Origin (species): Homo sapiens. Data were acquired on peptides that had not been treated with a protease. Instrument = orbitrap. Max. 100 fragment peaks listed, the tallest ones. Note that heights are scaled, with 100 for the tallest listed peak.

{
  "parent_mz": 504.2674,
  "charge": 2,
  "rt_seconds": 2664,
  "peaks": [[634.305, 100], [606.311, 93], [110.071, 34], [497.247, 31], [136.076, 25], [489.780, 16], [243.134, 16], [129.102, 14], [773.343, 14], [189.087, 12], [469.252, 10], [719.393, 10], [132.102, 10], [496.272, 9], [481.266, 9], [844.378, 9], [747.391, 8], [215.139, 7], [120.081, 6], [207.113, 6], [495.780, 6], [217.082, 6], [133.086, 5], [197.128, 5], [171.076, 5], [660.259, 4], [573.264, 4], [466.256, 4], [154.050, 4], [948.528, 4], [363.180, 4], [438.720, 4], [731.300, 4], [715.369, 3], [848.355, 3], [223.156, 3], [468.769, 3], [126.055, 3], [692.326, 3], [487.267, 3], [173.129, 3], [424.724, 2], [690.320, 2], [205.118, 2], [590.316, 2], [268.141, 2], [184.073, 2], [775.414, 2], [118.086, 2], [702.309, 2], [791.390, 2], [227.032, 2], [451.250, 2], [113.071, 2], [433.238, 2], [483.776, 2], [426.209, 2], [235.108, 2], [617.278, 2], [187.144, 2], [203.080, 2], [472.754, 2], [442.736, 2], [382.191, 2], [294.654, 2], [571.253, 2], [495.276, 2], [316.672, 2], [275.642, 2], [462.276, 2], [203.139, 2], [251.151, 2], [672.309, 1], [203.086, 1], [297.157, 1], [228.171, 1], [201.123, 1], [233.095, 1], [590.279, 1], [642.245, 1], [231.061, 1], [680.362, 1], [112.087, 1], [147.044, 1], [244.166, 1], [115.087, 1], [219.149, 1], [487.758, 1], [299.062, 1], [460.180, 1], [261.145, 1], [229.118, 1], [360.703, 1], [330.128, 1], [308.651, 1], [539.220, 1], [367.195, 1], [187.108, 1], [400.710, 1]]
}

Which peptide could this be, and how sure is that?
  [-17.0265]-QRTGAHLEL (secure)

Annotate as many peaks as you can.
b6 = 634.31 | a6 = 606.31 | Imm-H = 110.07 | b5 = 497.25 | y2-H2O = 243.13 | a5 = 469.25 | a7 = 719.39 | y1 = 132.10 | b7 = 747.39 | b8^2 = 438.72 | b2 = 268.14 | b4 = 426.21 | b6-NH3 = 617.28 | Imm-R-NH3 = 112.09 | y2 = 261.15 | b6-H2O^2 = 308.65